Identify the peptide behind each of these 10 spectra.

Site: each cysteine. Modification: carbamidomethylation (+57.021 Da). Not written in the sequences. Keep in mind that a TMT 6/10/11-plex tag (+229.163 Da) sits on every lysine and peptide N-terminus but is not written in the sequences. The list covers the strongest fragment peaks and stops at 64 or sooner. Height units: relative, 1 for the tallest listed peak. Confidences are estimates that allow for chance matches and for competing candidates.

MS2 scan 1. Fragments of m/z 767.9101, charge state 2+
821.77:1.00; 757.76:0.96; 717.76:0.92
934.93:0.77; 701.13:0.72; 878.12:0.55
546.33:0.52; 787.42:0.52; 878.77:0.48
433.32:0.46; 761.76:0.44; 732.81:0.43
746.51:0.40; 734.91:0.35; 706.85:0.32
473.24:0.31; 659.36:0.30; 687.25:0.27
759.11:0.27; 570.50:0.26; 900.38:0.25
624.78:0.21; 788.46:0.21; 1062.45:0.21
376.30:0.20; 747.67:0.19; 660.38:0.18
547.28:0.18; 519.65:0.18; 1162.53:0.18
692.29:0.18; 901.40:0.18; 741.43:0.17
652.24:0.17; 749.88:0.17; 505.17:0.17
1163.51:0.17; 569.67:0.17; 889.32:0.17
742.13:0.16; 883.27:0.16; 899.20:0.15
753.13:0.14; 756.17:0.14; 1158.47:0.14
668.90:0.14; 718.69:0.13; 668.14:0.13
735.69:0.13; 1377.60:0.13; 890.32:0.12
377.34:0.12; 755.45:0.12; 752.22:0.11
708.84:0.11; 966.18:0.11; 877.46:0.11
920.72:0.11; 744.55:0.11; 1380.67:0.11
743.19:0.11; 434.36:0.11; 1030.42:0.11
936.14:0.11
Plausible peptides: {"FQFSCYPK": 0.90}
Peak labels:
821.77:1.00 ?; 757.76:0.96 ?; 717.76:0.92 ?
934.93:0.77 ?; 701.13:0.72 ?; 878.12:0.55 ?
546.33:0.52 ?; 787.42:0.52 ?; 878.77:0.48 ?
433.32:0.46 ?; 761.76:0.44 ?; 732.81:0.43 ?
746.51:0.40 ?; 734.91:0.35 ?; 706.85:0.32 ?
473.24:0.31 y2; 659.36:0.30 ?; 687.25:0.27 ?
759.11:0.27 parent-H2O²⁺; 570.50:0.26 ?; 900.38:0.25 ?
624.78:0.21 ?; 788.46:0.21 ?; 1062.45:0.21 b6
376.30:0.20 y1; 747.67:0.19 ?; 660.38:0.18 ?
547.28:0.18 ?; 519.65:0.18 ?; 1162.53:0.18 ?
692.29:0.18 ?; 901.40:0.18 ?; 741.43:0.17 ?
652.24:0.17 b3; 749.88:0.17 ?; 505.17:0.17 b2
1163.51:0.17 ?; 569.67:0.17 ?; 889.32:0.17 ?
742.13:0.16 ?; 883.27:0.16 y5; 899.20:0.15 b5
753.13:0.14 ?; 756.17:0.14 ?; 1158.47:0.14 y7
668.90:0.14 ?; 718.69:0.13 ?; 668.14:0.13 ?
735.69:0.13 ?; 1377.60:0.13 ?; 890.32:0.12 ?
377.34:0.12 ?; 755.45:0.12 ?; 752.22:0.11 ?
708.84:0.11 ?; 966.18:0.11 ?; 877.46:0.11 ?
920.72:0.11 ?; 744.55:0.11 ?; 1380.67:0.11 ?
743.19:0.11 ?; 434.36:0.11 ?; 1030.42:0.11 y6
936.14:0.11 ?

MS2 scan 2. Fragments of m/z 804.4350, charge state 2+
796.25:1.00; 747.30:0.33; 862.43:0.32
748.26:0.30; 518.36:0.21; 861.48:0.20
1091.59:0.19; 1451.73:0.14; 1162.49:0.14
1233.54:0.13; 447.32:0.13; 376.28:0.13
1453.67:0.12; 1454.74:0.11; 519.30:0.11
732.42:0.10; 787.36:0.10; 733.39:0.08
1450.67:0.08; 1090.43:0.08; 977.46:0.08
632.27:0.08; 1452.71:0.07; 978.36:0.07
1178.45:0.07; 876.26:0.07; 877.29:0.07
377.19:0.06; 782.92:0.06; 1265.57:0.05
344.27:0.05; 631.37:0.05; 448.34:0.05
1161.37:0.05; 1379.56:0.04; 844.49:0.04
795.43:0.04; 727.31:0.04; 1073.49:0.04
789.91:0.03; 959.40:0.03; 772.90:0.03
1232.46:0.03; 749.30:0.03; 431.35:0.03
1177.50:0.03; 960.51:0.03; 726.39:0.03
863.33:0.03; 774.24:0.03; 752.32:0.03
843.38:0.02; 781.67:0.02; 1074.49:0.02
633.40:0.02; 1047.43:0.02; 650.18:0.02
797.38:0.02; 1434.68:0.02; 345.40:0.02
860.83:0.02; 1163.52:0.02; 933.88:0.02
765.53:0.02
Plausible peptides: {"NSSNDETIAAK": 0.99}
Peak labels:
796.25:1.00 parent-NH3²⁺; 747.30:0.33 b5; 862.43:0.32 ?
748.26:0.30 ?; 518.36:0.21 y3; 861.48:0.20 y6
1091.59:0.19 ?; 1451.73:0.14 ?; 1162.49:0.14 ?
1233.54:0.13 ?; 447.32:0.13 y2; 376.28:0.13 y1
1453.67:0.12 ?; 1454.74:0.11 ?; 519.30:0.11 ?
732.42:0.10 y5; 787.36:0.10 ?; 733.39:0.08 ?
1450.67:0.08 ?; 1090.43:0.08 ?; 977.46:0.08 b7
632.27:0.08 b4; 1452.71:0.07 ?; 978.36:0.07 ?
1178.45:0.07 ?; 876.26:0.07 b6; 877.29:0.07 ?
377.19:0.06 ?; 782.92:0.06 ?; 1265.57:0.05 ?
344.27:0.05 b1; 631.37:0.05 y4; 448.34:0.05 y2+i
1161.37:0.05 ?; 1379.56:0.04 ?; 844.49:0.04 y6-NH3
795.43:0.04 parent-H2O²⁺; 727.31:0.04 ?; 1073.49:0.04 ?
789.91:0.03 ?; 959.40:0.03 ?; 772.90:0.03 ?
1232.46:0.03 b10; 749.30:0.03 ?; 431.35:0.03 ?
1177.50:0.03 y9; 960.51:0.03 ?; 726.39:0.03 ?
863.33:0.03 ?; 774.24:0.03 ?; 752.32:0.03 ?
843.38:0.02 y6-H2O; 781.67:0.02 ?; 1074.49:0.02 ?
633.40:0.02 b4+i; 1047.43:0.02 ?; 650.18:0.02 ?
797.38:0.02 ?; 1434.68:0.02 ?; 345.40:0.02 ?
860.83:0.02 ?; 1163.52:0.02 ?; 933.88:0.02 ?
765.53:0.02 ?

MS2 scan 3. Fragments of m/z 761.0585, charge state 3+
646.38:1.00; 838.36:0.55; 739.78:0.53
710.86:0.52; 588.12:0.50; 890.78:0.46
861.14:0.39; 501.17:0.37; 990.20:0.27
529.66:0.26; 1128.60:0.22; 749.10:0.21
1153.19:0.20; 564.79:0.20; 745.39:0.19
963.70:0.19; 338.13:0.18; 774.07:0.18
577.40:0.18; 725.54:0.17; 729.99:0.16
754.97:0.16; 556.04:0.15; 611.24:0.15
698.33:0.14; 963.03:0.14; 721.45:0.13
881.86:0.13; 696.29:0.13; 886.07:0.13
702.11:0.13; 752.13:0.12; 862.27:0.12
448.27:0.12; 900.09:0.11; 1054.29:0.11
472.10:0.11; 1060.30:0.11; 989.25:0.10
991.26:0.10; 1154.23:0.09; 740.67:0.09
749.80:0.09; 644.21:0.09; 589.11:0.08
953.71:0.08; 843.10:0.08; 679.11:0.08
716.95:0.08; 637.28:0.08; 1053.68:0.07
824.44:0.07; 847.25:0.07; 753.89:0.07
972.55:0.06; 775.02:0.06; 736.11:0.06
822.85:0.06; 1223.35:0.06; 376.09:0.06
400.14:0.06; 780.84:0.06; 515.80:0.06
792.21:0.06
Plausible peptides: {"VTVDHNYYAVCQNLLSR": 0.99}
Peak labels:
646.38:1.00 ?; 838.36:0.55 ?; 739.78:0.53 ?
710.86:0.52 ?; 588.12:0.50 ?; 890.78:0.46 y7
861.14:0.39 ?; 501.17:0.37 ?; 990.20:0.27 ?
529.66:0.26 b3; 1128.60:0.22 ?; 749.10:0.21 ?
1153.19:0.20 ?; 564.79:0.20 ?; 745.39:0.19 ?
963.70:0.19 ?; 338.13:0.18 ?; 774.07:0.18 ?
577.40:0.18 ?; 725.54:0.17 ?; 729.99:0.16 ?
754.97:0.16 ?; 556.04:0.15 ?; 611.24:0.15 ?
698.33:0.14 ?; 963.03:0.14 ?; 721.45:0.13 ?
881.86:0.13 ?; 696.29:0.13 ?; 886.07:0.13 ?
702.11:0.13 ?; 752.13:0.12 ?; 862.27:0.12 ?
448.27:0.12 ?; 900.09:0.11 ?; 1054.29:0.11 b16²⁺
472.10:0.11 ?; 1060.30:0.11 ?; 989.25:0.10 ?
991.26:0.10 ?; 1154.23:0.09 ?; 740.67:0.09 ?
749.80:0.09 ?; 644.21:0.09 ?; 589.11:0.08 ?
953.71:0.08 ?; 843.10:0.08 ?; 679.11:0.08 ?
716.95:0.08 ?; 637.28:0.08 ?; 1053.68:0.07 ?
824.44:0.07 ?; 847.25:0.07 ?; 753.89:0.07 ?
972.55:0.06 ?; 775.02:0.06 ?; 736.11:0.06 ?
822.85:0.06 ?; 1223.35:0.06 ?; 376.09:0.06 ?
400.14:0.06 ?; 780.84:0.06 ?; 515.80:0.06 ?
792.21:0.06 ?

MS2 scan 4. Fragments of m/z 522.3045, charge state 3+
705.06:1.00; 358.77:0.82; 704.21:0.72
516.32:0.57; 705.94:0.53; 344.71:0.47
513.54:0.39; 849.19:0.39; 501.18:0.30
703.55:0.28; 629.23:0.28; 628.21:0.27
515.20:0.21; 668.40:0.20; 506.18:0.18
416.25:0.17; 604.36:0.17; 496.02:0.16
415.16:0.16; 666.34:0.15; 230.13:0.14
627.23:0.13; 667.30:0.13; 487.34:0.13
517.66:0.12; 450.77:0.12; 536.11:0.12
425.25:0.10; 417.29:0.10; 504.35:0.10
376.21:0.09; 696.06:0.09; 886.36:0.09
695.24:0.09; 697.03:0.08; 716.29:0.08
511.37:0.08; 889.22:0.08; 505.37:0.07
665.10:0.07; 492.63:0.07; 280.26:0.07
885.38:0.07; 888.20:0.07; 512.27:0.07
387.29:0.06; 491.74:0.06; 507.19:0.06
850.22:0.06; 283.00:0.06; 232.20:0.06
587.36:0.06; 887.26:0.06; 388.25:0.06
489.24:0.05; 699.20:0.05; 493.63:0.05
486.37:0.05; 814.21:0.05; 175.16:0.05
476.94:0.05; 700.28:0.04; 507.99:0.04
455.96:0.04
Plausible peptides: {"KEPSECK": 0.95}
Peak labels:
705.06:1.00 ?; 358.77:0.82 b2²⁺; 704.21:0.72 ?
516.32:0.57 parent-H2O³⁺; 705.94:0.53 ?; 344.71:0.47 ?
513.54:0.39 ?; 849.19:0.39 y5; 501.18:0.30 ?
703.55:0.28 ?; 629.23:0.28 ?; 628.21:0.27 ?
515.20:0.21 b5²⁺; 668.40:0.20 ?; 506.18:0.18 ?
416.25:0.17 y5-H2O²⁺; 604.36:0.17 ?; 496.02:0.16 ?
415.16:0.16 ?; 666.34:0.15 ?; 230.13:0.14 ?
627.23:0.13 ?; 667.30:0.13 ?; 487.34:0.13 ?
517.66:0.12 ?; 450.77:0.12 b4²⁺; 536.11:0.12 y2
425.25:0.10 y5²⁺; 417.29:0.10 ?; 504.35:0.10 ?
376.21:0.09 y1; 696.06:0.09 ?; 886.36:0.09 ?
695.24:0.09 ?; 697.03:0.08 ?; 716.29:0.08 b2
511.37:0.08 ?; 889.22:0.08 ?; 505.37:0.07 ?
665.10:0.07 ?; 492.63:0.07 ?; 280.26:0.07 ?
885.38:0.07 ?; 888.20:0.07 ?; 512.27:0.07 ?
387.29:0.06 ?; 491.74:0.06 ?; 507.19:0.06 ?
850.22:0.06 y5+i; 283.00:0.06 ?; 232.20:0.06 ?
587.36:0.06 b1; 887.26:0.06 ?; 388.25:0.06 ?
489.24:0.05 ?; 699.20:0.05 ?; 493.63:0.05 ?
486.37:0.05 ?; 814.21:0.05 ?; 175.16:0.05 ?
476.94:0.05 ?; 700.28:0.04 ?; 507.99:0.04 ?
455.96:0.04 ?

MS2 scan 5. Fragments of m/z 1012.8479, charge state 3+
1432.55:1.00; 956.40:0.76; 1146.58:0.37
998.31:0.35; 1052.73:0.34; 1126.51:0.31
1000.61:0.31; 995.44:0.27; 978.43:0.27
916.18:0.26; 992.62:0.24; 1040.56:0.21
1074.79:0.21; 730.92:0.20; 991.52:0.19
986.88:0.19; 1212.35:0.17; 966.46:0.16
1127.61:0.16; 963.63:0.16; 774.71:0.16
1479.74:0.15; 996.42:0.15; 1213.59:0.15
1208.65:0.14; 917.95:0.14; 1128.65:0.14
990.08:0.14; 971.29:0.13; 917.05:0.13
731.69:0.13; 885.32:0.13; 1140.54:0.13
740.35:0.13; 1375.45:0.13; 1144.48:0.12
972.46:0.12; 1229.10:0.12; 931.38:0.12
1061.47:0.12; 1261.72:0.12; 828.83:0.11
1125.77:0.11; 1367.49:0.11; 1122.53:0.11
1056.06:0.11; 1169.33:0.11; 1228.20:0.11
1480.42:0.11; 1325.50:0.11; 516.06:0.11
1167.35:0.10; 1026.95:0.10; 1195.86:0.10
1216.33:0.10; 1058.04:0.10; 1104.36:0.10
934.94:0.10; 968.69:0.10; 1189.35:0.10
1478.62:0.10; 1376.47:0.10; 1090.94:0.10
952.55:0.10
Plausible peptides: {"FSEPFYTYTISEDTPIGTEIDLIR": 0.90}
Peak labels:
1432.55:1.00 ?; 956.40:0.76 b14²⁺; 1146.58:0.37 ?
998.31:0.35 ?; 1052.73:0.34 ?; 1126.51:0.31 y10
1000.61:0.31 b6; 995.44:0.27 ?; 978.43:0.27 ?
916.18:0.26 ?; 992.62:0.24 ?; 1040.56:0.21 ?
1074.79:0.21 ?; 730.92:0.20 ?; 991.52:0.19 ?
986.88:0.19 ?; 1212.35:0.17 ?; 966.46:0.16 ?
1127.61:0.16 y10+i; 963.63:0.16 ?; 774.71:0.16 ?
1479.74:0.15 ?; 996.42:0.15 ?; 1213.59:0.15 ?
1208.65:0.14 ?; 917.95:0.14 ?; 1128.65:0.14 ?
990.08:0.14 ?; 971.29:0.13 ?; 917.05:0.13 ?
731.69:0.13 ?; 885.32:0.13 ?; 1140.54:0.13 ?
740.35:0.13 ?; 1375.45:0.13 b22²⁺; 1144.48:0.12 ?
972.46:0.12 ?; 1229.10:0.12 ?; 931.38:0.12 ?
1061.47:0.12 ?; 1261.72:0.12 ?; 828.83:0.11 ?
1125.77:0.11 ?; 1367.49:0.11 ?; 1122.53:0.11 ?
1056.06:0.11 ?; 1169.33:0.11 ?; 1228.20:0.11 ?
1480.42:0.11 ?; 1325.50:0.11 ?; 516.06:0.11 y4
1167.35:0.10 ?; 1026.95:0.10 ?; 1195.86:0.10 ?
1216.33:0.10 ?; 1058.04:0.10 ?; 1104.36:0.10 ?
934.94:0.10 ?; 968.69:0.10 y17²⁺; 1189.35:0.10 ?
1478.62:0.10 b10; 1376.47:0.10 ?; 1090.94:0.10 ?
952.55:0.10 ?

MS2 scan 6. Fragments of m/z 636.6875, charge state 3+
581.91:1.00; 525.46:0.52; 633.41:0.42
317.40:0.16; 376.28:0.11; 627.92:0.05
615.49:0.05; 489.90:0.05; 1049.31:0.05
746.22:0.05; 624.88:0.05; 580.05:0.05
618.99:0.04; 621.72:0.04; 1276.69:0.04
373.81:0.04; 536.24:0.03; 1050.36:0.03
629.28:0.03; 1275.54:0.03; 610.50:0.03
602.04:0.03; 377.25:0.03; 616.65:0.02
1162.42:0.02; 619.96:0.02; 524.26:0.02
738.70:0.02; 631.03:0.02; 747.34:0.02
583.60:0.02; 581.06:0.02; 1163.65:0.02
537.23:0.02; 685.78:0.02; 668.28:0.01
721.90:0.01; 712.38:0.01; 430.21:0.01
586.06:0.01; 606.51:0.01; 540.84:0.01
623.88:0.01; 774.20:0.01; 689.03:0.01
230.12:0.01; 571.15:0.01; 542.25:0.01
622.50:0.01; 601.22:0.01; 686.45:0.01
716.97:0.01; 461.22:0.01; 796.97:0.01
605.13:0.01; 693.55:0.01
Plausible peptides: {"VADGMAFGALLPCK": 0.90}
Peak labels:
581.91:1.00 b10²⁺; 525.46:0.52 b9²⁺; 633.41:0.42 y3
317.40:0.16 y3²⁺; 376.28:0.11 y1; 627.92:0.05 ?
615.49:0.05 ?; 489.90:0.05 b8²⁺; 1049.31:0.05 b9
746.22:0.05 ?; 624.88:0.05 ?; 580.05:0.05 ?
618.99:0.04 ?; 621.72:0.04 ?; 1276.69:0.04 ?
373.81:0.04 y4²⁺; 536.24:0.03 y2; 1050.36:0.03 b9+i
629.28:0.03 b11-H2O²⁺; 1275.54:0.03 b11; 610.50:0.03 ?
602.04:0.03 ?; 377.25:0.03 y1+i; 616.65:0.02 ?
1162.42:0.02 b10; 619.96:0.02 ?; 524.26:0.02 ?
738.70:0.02 ?; 631.03:0.02 ?; 747.34:0.02 ?
583.60:0.02 ?; 581.06:0.02 ?; 1163.65:0.02 ?
537.23:0.02 y2+i; 685.78:0.02 ?; 668.28:0.01 ?
721.90:0.01 ?; 712.38:0.01 ?; 430.21:0.01 ?
586.06:0.01 ?; 606.51:0.01 ?; 540.84:0.01 ?
623.88:0.01 ?; 774.20:0.01 ?; 689.03:0.01 ?
230.12:0.01 ?; 571.15:0.01 ?; 542.25:0.01 ?
622.50:0.01 ?; 601.22:0.01 ?; 686.45:0.01 ?
716.97:0.01 ?; 461.22:0.01 ?; 796.97:0.01 ?
605.13:0.01 ?; 693.55:0.01 ?

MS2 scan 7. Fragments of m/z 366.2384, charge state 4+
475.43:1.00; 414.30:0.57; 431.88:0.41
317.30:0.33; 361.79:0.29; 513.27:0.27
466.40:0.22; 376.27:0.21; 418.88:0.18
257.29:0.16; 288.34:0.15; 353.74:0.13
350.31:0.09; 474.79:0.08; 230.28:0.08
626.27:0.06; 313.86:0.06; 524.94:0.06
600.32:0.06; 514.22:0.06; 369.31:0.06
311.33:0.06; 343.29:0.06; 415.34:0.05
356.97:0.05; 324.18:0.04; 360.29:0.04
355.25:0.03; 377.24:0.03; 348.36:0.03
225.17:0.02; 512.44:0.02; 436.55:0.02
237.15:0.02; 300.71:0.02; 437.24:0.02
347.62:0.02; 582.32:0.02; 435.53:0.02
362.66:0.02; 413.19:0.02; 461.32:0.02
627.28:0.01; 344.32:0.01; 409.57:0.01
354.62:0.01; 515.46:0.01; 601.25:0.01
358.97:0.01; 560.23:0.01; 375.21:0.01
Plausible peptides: {"LGIIVMMVK": 0.95}
Peak labels:
475.43:1.00 y2 or y6²⁺; 414.30:0.57 ?; 431.88:0.41 ?
317.30:0.33 ?; 361.79:0.29 parent-H2O⁴⁺; 513.27:0.27 b3
466.40:0.22 ?; 376.27:0.21 y1; 418.88:0.18 y5²⁺
257.29:0.16 b3²⁺; 288.34:0.15 ?; 353.74:0.13 ?
350.31:0.09 ?; 474.79:0.08 ?; 230.28:0.08 ?
626.27:0.06 ?; 313.86:0.06 ?; 524.94:0.06 ?
600.32:0.06 ?; 514.22:0.06 b3+i; 369.31:0.06 y4²⁺
311.33:0.06 ?; 343.29:0.06 b1; 415.34:0.05 ?
356.97:0.05 ?; 324.18:0.04 ?; 360.29:0.04 ?
355.25:0.03 ?; 377.24:0.03 y1+i; 348.36:0.03 ?
225.17:0.02 ?; 512.44:0.02 ?; 436.55:0.02 ?
237.15:0.02 ?; 300.71:0.02 ?; 437.24:0.02 ?
347.62:0.02 ?; 582.32:0.02 ?; 435.53:0.02 ?
362.66:0.02 ?; 413.19:0.02 ?; 461.32:0.02 ?
627.28:0.01 ?; 344.32:0.01 ?; 409.57:0.01 ?
354.62:0.01 ?; 515.46:0.01 ?; 601.25:0.01 ?
358.97:0.01 ?; 560.23:0.01 ?; 375.21:0.01 ?

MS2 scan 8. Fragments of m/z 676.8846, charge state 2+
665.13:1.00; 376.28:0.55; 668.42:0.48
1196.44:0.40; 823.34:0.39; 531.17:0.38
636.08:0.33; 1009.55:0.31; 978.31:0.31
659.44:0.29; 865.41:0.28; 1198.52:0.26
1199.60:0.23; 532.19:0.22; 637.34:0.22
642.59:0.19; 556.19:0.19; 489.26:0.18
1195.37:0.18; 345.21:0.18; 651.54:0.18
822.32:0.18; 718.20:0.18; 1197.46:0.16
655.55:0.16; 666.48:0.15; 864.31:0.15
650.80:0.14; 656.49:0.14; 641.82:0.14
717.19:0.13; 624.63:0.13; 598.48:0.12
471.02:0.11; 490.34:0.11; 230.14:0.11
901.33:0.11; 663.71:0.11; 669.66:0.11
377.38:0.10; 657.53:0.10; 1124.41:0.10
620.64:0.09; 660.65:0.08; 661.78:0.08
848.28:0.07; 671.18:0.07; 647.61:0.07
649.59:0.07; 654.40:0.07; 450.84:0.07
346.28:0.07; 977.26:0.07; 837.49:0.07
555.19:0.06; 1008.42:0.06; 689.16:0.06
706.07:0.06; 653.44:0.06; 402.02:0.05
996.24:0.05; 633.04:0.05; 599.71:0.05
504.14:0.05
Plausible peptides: {"DGEWFIK": 0.99}
Peak labels:
665.13:1.00 ?; 376.28:0.55 y1; 668.42:0.48 ?
1196.44:0.40 ?; 823.34:0.39 ?; 531.17:0.38 b3
636.08:0.33 y3; 1009.55:0.31 ?; 978.31:0.31 ?
659.44:0.29 ?; 865.41:0.28 ?; 1198.52:0.26 ?
1199.60:0.23 ?; 532.19:0.22 ?; 637.34:0.22 ?
642.59:0.19 ?; 556.19:0.19 ?; 489.26:0.18 y2
1195.37:0.18 ?; 345.21:0.18 b1; 651.54:0.18 ?
822.32:0.18 y4; 718.20:0.18 ?; 1197.46:0.16 ?
655.55:0.16 ?; 666.48:0.15 ?; 864.31:0.15 b5
650.80:0.14 ?; 656.49:0.14 ?; 641.82:0.14 ?
717.19:0.13 b4; 624.63:0.13 ?; 598.48:0.12 ?
471.02:0.11 ?; 490.34:0.11 ?; 230.14:0.11 ?
901.33:0.11 ?; 663.71:0.11 ?; 669.66:0.11 ?
377.38:0.10 y1+i; 657.53:0.10 ?; 1124.41:0.10 ?
620.64:0.09 ?; 660.65:0.08 ?; 661.78:0.08 ?
848.28:0.07 ?; 671.18:0.07 ?; 647.61:0.07 ?
649.59:0.07 ?; 654.40:0.07 ?; 450.84:0.07 ?
346.28:0.07 ?; 977.26:0.07 b6; 837.49:0.07 ?
555.19:0.06 ?; 1008.42:0.06 y6; 689.16:0.06 a4
706.07:0.06 ?; 653.44:0.06 ?; 402.02:0.05 b2
996.24:0.05 ?; 633.04:0.05 ?; 599.71:0.05 ?
504.14:0.05 ?

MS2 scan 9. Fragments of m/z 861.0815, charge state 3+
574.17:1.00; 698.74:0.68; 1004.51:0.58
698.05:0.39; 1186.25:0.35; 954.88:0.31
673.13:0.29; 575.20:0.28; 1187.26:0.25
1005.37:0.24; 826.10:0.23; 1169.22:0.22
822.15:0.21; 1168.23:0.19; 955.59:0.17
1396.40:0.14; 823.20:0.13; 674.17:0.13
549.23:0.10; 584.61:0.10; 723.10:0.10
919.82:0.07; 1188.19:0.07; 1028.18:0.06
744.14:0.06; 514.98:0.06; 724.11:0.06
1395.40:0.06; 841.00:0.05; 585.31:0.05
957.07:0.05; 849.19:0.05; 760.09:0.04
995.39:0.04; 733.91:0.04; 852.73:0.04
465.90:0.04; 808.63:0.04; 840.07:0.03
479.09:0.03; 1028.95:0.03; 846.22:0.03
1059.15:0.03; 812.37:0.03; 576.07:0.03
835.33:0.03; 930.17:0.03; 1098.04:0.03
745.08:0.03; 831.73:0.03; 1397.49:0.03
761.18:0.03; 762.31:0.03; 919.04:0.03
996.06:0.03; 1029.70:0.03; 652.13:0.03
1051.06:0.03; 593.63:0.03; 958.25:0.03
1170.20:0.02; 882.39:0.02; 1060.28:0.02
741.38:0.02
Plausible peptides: {"AQS[Phospho]FDVASAPPAAEWAVPQSSR": 0.98}
Peak labels:
574.17:1.00 y5; 698.74:0.68 y13²⁺; 1004.51:0.58 b17²⁺
698.05:0.39 ?; 1186.25:0.35 b9; 954.88:0.31 b16²⁺
673.13:0.29 y6; 575.20:0.28 y5+i; 1187.26:0.25 b9+i
1005.37:0.24 ?; 826.10:0.23 b14²⁺; 1169.22:0.22 b9-NH3
822.15:0.21 ?; 1168.23:0.19 b9-H2O; 955.59:0.17 b17-H3PO4²⁺
1396.40:0.14 ?; 823.20:0.13 ?; 674.17:0.13 y6+i
549.23:0.10 ?; 584.61:0.10 ?; 723.10:0.10 ?
919.82:0.07 ?; 1188.19:0.07 ?; 1028.18:0.06 b7
744.14:0.06 y7; 514.98:0.06 ?; 724.11:0.06 ?
1395.40:0.06 y13; 841.00:0.05 ?; 585.31:0.05 ?
957.07:0.05 b6; 849.19:0.05 ?; 760.09:0.04 b5-H3PO4
995.39:0.04 ?; 733.91:0.04 y14²⁺; 852.73:0.04 ?
465.90:0.04 ?; 808.63:0.04 ?; 840.07:0.03 b5-H2O
479.09:0.03 ?; 1028.95:0.03 ?; 846.22:0.03 ?
1059.15:0.03 y9; 812.37:0.03 ?; 576.07:0.03 ?
835.33:0.03 ?; 930.17:0.03 ?; 1098.04:0.03 ?
745.08:0.03 y7+i; 831.73:0.03 ?; 1397.49:0.03 ?
761.18:0.03 ?; 762.31:0.03 ?; 919.04:0.03 ?
996.06:0.03 ?; 1029.70:0.03 ?; 652.13:0.03 ?
1051.06:0.03 ?; 593.63:0.03 ?; 958.25:0.03 b6+i
1170.20:0.02 b9-NH3+i; 882.39:0.02 ?; 1060.28:0.02 y9+i
741.38:0.02 ?

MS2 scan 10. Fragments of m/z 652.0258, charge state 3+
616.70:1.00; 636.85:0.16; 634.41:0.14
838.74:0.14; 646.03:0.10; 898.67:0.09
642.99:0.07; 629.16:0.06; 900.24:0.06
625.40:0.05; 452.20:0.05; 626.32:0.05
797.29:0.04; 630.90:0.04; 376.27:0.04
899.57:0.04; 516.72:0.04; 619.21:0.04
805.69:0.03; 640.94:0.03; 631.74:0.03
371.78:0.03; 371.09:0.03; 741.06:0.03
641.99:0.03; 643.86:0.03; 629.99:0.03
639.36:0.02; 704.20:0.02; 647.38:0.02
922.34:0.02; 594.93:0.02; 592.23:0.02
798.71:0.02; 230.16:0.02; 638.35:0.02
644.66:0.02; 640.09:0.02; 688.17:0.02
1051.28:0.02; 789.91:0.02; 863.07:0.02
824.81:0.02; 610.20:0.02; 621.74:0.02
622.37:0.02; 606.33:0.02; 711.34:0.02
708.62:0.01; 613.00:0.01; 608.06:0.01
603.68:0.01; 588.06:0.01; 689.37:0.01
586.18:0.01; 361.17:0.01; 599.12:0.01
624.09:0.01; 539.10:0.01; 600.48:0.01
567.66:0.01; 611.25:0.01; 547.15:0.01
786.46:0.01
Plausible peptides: {"MWVFEETVNGRK": 0.90}
Peak labels:
616.70:1.00 ?; 636.85:0.16 ?; 634.41:0.14 ?
838.74:0.14 ?; 646.03:0.10 ?; 898.67:0.09 ?
642.99:0.07 ?; 629.16:0.06 ?; 900.24:0.06 ?
625.40:0.05 ?; 452.20:0.05 y6²⁺; 626.32:0.05 ?
797.29:0.04 ?; 630.90:0.04 ?; 376.27:0.04 y1
899.57:0.04 ?; 516.72:0.04 y7²⁺; 619.21:0.04 ?
805.69:0.03 ?; 640.94:0.03 ?; 631.74:0.03 ?
371.78:0.03 ?; 371.09:0.03 ?; 741.06:0.03 ?
641.99:0.03 ?; 643.86:0.03 ?; 629.99:0.03 ?
639.36:0.02 ?; 704.20:0.02 ?; 647.38:0.02 ?
922.34:0.02 b5; 594.93:0.02 ?; 592.23:0.02 ?
798.71:0.02 ?; 230.16:0.02 ?; 638.35:0.02 ?
644.66:0.02 ?; 640.09:0.02 ?; 688.17:0.02 ?
1051.28:0.02 ?; 789.91:0.02 ?; 863.07:0.02 ?
824.81:0.02 ?; 610.20:0.02 ?; 621.74:0.02 ?
622.37:0.02 ?; 606.33:0.02 ?; 711.34:0.02 ?
708.62:0.01 ?; 613.00:0.01 ?; 608.06:0.01 ?
603.68:0.01 ?; 588.06:0.01 ?; 689.37:0.01 ?
586.18:0.01 ?; 361.17:0.01 ?; 599.12:0.01 ?
624.09:0.01 ?; 539.10:0.01 ?; 600.48:0.01 ?
567.66:0.01 ?; 611.25:0.01 ?; 547.15:0.01 ?
786.46:0.01 ?

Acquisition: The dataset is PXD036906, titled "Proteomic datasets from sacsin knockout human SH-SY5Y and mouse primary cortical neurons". Sample source (organism): Mus musculus. Lysates acetone precipitated, reduced, alkylated, trypsin digested, TMT labelled and mixed, high pH reversed-phase fractionated into 24 concatenated fractions; nanoLC C18 on Orbitrap Fusion Lumos in SPS-MS3 mode. Proteins were digested with trypsin. Fragmentation by CID. Fragment masses are of low resolution, good to about 0.5 m/z.